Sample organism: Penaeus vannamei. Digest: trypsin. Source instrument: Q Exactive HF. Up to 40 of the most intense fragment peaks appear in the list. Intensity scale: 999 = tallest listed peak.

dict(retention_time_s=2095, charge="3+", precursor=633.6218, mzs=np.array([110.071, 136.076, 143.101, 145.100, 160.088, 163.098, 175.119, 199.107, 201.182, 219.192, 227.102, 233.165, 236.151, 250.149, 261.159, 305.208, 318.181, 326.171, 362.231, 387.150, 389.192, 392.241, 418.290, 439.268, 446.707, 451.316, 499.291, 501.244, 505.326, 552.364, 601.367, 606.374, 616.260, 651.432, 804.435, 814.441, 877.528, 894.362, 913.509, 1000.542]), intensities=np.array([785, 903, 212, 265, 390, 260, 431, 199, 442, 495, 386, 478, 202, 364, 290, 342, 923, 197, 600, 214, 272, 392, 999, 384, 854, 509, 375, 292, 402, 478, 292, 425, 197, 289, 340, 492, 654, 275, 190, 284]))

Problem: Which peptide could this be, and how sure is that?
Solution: (itraq8)-GHYDDIYDDYYR
Assignment confidence: high, 99%

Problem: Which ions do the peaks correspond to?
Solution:
* 136.076 = Y immonium
* 446.707 = b5++
* 110.071 = H immonium
* 362.231 = b1
* 175.119 = y1
* 499.291 = b2
* 250.149 = b2++
* 501.244 = y3
* 894.362 = y6
* 389.192 = b4++

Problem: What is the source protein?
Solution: Putative nuclear receptor coactivator 5-like (C7M84_002296, A0A3R7MKB5), residues 161 to 172.

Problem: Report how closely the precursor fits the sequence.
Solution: Compared with the calculated m/z (633.6215), the error amounts to +0.5 ppm.